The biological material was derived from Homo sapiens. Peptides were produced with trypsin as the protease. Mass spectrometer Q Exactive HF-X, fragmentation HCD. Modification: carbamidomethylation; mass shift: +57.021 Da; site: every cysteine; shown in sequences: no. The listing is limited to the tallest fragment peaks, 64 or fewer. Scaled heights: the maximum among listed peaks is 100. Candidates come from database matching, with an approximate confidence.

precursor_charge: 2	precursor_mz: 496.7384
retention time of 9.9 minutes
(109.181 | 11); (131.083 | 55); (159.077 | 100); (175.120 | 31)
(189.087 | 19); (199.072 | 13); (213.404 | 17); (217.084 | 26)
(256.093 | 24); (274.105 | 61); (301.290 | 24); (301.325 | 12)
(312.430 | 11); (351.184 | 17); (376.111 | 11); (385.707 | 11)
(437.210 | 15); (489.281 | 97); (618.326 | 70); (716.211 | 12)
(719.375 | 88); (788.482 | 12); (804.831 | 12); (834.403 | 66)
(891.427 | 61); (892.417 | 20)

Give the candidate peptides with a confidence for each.
1. TGDTESQVR - 99%

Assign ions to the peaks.
y1 (175.120), y4 (489.281), y5 (618.326), y6 (719.375), y7 (834.403), y8 (891.427), b2 (159.077), b3 (274.105), y6-18^2 (351.184), y8-18^2 (437.210), b3-18 (256.093), a2 (131.083), int DT-28 (189.087), int DT-18 (199.072), int DT (217.084), y8 isotope (892.417)

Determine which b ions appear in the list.
b2 and b3.